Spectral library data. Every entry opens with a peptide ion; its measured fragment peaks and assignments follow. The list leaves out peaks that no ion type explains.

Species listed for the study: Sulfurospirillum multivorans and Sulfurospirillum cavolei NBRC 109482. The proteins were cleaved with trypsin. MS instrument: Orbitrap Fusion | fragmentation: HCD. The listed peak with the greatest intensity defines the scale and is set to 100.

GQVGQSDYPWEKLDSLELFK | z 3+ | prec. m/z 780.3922
m/z 1504.806 (15) "y12"
m/z 1407.755 (4) "y11"
m/z 1221.674 (6) "y10"
m/z 1092.631 (9) "y9"
m/z 1077.542 (20) "y18²⁺"
m/z 1069.034 (3) "y18-NH3²⁺"
m/z 1028.008 (41) "y17²⁺"
m/z 1019.500 (5) "y17-NH3²⁺"
m/z 1019.001 (3) "y17-H2O²⁺"
m/z 999.497 (4) "y16²⁺"
m/z 990.987 (6) "y16-NH3²⁺"
m/z 964.538 (10) "y8"
m/z 935.468 (20) "y15²⁺"
m/z 891.952 (7) "y14²⁺"
m/z 851.452 (8) "y7"
m/z 834.439 (25) "y13²⁺"
m/z 752.907 (30) "y12²⁺"
m/z 736.425 (8) "y6"
m/z 704.381 (2) "y11²⁺"
m/z 541.278 (3) "PWEK internal"
m/z 536.308 (4) "y4"
m/z 413.182 (6) "PWE internal"
m/z 407.265 (9) "y3"
m/z 388.146 (4) "GQSD internal"
m/z 342.177 (3) "b4"
m/z 325.150 (3) "b4-NH3"
m/z 294.181 (15) "y2"
m/z 285.156 (15) "b3"
m/z 284.139 (4) "PW internal"
m/z 273.119 (2) "GQS internal"
m/z 268.129 (2) "b3-NH3"
m/z 256.144 (3) "PW-CO internal"
m/z 201.123 (2) "SL internal"
m/z 186.087 (100) "b2"
m/z 183.113 (4) "SL-H2O internal"
m/z 169.061 (31) "b2-NH3"
m/z 159.092 (3) "Imm-W"
m/z 158.092 (3) "a2"
m/z 157.097 (3) "VG internal"
m/z 147.113 (10) "y1"
m/z 136.076 (15) "Imm-Y"
m/z 130.086 (4) "y1-NH3"
m/z 129.102 (13) "y1-H2O"
m/z 120.081 (7) "Imm-F"
Assignment confidence: very strong

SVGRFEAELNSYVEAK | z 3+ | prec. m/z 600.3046
m/z 989.506 (18) "b9"
m/z 923.490 (11) "y8"
m/z 906.458 (5) "y8-NH3"
m/z 876.422 (100) "b8"
m/z 848.427 (16) "a8"
m/z 810.400 (53) "y7"
m/z 806.903 (27) "y14²⁺"
m/z 798.391 (19) "y14-NH3²⁺"
m/z 797.897 (7) "y14-H2O²⁺"
m/z 793.371 (12) "y7-NH3"
m/z 792.391 (6) "y7-H2O"
m/z 747.379 (31) "b7"
m/z 719.385 (4) "a7"
m/z 696.357 (40) "y6"
m/z 676.342 (19) "b6"
m/z 609.325 (21) "y5"
m/z 490.242 (7) "GRFE internal"
m/z 446.261 (22) "y4"
m/z 438.714 (5) "b8²⁺"
m/z 365.145 (6) "NSY internal"
m/z 347.193 (18) "y3"
m/z 329.182 (16) "y3-H2O"
m/z 251.103 (5) "SY internal"
m/z 229.118 (5) "VE internal"
m/z 228.134 (9) "LN internal"
m/z 218.150 (28) "y2"
m/z 202.082 (5) "NS internal"
m/z 201.087 (7) "EA internal"
m/z 200.139 (8) "y2-H2O"
m/z 187.108 (16) "b2"
m/z 159.113 (75) "a2"
m/z 147.113 (13) "y1"
m/z 136.076 (18) "Imm-Y"
m/z 130.086 (6) "y1-NH3"
m/z 129.102 (21) "y1-H2O"
m/z 120.081 (12) "Imm-F"
Assignment confidence: very strong